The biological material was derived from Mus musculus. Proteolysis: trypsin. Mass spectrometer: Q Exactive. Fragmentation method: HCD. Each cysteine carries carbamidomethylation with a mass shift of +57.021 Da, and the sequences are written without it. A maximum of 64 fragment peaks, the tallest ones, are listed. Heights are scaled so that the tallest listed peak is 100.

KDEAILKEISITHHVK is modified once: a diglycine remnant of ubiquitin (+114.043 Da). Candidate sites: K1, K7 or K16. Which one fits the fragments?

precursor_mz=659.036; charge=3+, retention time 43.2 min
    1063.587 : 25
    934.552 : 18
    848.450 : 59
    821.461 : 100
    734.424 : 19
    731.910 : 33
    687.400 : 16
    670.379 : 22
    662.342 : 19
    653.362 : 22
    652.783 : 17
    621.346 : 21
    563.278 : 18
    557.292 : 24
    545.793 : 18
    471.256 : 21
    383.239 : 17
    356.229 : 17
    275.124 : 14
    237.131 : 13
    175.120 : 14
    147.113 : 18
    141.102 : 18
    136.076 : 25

Answer: K7 (KDEAILK(gg)EISITHHVK). b5 at 557.292 and b6 at 670.379 can be explained by K7 but not by K1. Ion evidence (y5 at 621.346, y7 at 821.461 and y9 at 1063.587) fits K7, not K16.

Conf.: secure
Peak identities: y7 821.46 | y9 1063.59 | b5 557.29 | y10^2 653.36 | b6 670.38 | y5 621.35 | y6 734.42 | y8 934.55 | y1 147.11 | y3 383.24 | internal LK(gg) 356.23 | internal HH 275.12